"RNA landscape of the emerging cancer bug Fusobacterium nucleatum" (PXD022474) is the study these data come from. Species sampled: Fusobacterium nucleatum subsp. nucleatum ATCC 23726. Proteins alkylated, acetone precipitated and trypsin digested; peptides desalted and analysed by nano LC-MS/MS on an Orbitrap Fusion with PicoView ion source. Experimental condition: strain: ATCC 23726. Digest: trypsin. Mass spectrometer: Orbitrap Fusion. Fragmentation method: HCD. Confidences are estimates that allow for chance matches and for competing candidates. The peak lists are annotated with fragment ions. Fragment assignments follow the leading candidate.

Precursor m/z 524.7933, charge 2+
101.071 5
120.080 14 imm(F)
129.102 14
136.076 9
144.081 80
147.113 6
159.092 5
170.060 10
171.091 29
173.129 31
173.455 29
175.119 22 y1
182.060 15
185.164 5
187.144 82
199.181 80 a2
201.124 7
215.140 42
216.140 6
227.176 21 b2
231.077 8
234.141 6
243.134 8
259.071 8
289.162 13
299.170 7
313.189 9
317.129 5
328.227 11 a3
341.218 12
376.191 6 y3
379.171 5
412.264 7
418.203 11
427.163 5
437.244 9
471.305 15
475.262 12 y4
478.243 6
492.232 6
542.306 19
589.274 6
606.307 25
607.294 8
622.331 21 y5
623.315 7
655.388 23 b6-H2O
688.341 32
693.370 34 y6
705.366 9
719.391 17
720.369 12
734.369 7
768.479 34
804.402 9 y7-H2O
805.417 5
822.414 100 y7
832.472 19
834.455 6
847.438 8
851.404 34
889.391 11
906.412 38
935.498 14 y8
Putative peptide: IIEAFVNSR
Match confidence: confident
PTMs: none | Elemental formula: C47H77N13O14 | Precursor error: +0.7 ppm | Source protein: Uncharacterized protein (HMPREF0397_0997, D5RCR2)